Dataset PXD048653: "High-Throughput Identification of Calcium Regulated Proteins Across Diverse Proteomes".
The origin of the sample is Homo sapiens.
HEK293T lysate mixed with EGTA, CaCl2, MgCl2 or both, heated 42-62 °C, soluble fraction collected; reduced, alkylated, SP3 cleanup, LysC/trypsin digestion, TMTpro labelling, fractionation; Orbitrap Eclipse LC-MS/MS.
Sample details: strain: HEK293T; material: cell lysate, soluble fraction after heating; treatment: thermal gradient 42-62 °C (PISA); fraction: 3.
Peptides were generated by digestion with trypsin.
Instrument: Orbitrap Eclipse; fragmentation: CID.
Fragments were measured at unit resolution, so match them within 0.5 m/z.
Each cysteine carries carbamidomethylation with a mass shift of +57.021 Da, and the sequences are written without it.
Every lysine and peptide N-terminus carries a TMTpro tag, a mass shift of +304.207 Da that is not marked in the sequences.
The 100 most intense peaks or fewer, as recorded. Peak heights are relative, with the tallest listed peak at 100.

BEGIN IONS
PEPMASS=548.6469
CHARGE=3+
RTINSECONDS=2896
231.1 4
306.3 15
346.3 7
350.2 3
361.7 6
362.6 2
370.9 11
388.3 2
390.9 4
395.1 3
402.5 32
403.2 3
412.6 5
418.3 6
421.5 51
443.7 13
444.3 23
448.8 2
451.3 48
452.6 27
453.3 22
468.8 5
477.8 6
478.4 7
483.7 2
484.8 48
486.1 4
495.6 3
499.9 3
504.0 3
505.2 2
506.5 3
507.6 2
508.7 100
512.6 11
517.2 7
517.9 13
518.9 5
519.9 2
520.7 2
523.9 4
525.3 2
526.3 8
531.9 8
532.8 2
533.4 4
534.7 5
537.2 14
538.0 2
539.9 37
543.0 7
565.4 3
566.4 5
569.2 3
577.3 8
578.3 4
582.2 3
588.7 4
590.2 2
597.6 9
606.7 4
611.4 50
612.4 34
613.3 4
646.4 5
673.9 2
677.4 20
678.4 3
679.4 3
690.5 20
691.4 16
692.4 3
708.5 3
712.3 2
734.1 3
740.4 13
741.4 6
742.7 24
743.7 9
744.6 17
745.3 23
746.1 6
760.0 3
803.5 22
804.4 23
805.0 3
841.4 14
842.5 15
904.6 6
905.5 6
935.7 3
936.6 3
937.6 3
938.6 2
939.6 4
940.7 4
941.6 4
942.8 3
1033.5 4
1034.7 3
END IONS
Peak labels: 421.5 y4^2, 611.4 y2, 451.3 y1, 402.5 b5^2, 803.5 b5, 690.5 b4, 306.3 y2^2, 841.4 y4, 443.7 b6-H2O^2, 740.4 y3, 370.9 y3^2, 597.6 b8^2, 577.3 b3, 904.6 b6, 477.8 y5^2, 741.4 y3 iso1
Sequences that fit:
  ASNIITECK [0.99]
Monoisotopic mass: 1642.9209 Da | Intensity explained: 31% | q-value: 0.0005 | Taxon: Homo sapiens | Neutral mass: 1642.919 Da | Residues the ladder does not order: A1-N3